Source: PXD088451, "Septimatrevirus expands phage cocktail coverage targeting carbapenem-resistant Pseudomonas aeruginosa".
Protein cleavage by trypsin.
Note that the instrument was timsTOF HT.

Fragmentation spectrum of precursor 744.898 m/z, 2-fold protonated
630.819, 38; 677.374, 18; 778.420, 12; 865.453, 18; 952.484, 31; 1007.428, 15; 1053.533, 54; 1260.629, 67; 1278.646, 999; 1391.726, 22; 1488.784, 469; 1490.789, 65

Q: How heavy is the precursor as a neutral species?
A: It is 1487.781 Da, since (m/z − 1.00728) × 2 gives that value.

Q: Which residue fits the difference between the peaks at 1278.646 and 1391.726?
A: The distance between the peaks is 113.080, which fits the residue mass of leucine or isoleucine (L/I), 113.084.

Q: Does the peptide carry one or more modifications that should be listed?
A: None.

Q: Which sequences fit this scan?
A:
  PIPQTSSTGFANLR 99%

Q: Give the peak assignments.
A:
m/z 630.819: y12-H2O++
m/z 677.374: y6
m/z 778.420: y7
m/z 865.453: y8
m/z 952.484: y9
m/z 1053.533: y10
m/z 1260.629: y12-H2O
m/z 1278.646: y12
m/z 1391.726: y13
m/z 1488.784: precursor

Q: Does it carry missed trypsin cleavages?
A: Missed cleavages: none.

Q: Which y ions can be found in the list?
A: y6, y7, y8, y9, y10, y12 and y13.

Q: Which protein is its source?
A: Tail fiber protein (A0A6M4B7C7, Pseudomonas phage), residues 42 to 55.